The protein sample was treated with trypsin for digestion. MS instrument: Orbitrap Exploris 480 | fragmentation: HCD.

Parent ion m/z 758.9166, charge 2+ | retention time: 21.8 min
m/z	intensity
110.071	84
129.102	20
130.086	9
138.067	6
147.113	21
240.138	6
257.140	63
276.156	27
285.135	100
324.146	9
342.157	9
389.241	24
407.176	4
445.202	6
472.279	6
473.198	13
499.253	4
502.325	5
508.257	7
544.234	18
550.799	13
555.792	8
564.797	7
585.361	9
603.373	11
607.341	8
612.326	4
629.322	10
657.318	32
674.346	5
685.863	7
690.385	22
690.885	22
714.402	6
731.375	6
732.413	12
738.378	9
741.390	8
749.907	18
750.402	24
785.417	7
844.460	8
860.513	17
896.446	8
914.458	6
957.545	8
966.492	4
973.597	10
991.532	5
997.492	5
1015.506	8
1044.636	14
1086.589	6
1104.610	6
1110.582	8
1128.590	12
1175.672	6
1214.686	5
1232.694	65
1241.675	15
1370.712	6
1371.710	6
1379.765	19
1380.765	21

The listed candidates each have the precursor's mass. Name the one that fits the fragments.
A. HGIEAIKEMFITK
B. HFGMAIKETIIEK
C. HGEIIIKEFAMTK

B (HFGMAIKETIIEK).

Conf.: 0.99
Fragment assignments: y1 (147.113), y2 (276.156), y3 (389.241), y4 (502.325), y5 (603.373), y6 (732.413), y7 (860.513), y8 (973.597), y9 (1044.636), y10 (1175.672), y11 (1232.694), y12 (1379.765), y12(2+) (690.385), b2 (285.135), b3 (342.157), b4 (473.198), b5 (544.234), b6 (657.318), b7 (785.417), b8 (914.458), b9 (1015.506), b9(2+) (508.257), b10 (1128.590), b10(2+) (564.797), b11 (1241.675), b12 (1370.712), b12(2+) (685.863), y1-H2O (129.102), y1-NH3 (130.086), y5-H2O (585.361), y6-H2O (714.402), y11-H2O (1214.686), b3-H2O (324.146), b8-H2O (896.446), b9-H2O (997.492), b9-H2O(2+) (499.253), b10-H2O (1110.582), b10-H2O(2+) (555.792), a2 (257.140), a4 (445.202), a6 (629.322), prec-H2O(2+) (749.907), prec-NH3(2+) (750.402), FGMA internal (407.176), IKET internal (472.279), imm(H) (110.071), y12(2+) iso1 (690.885), b12 iso1 (1371.710), y12 iso1 (1380.765)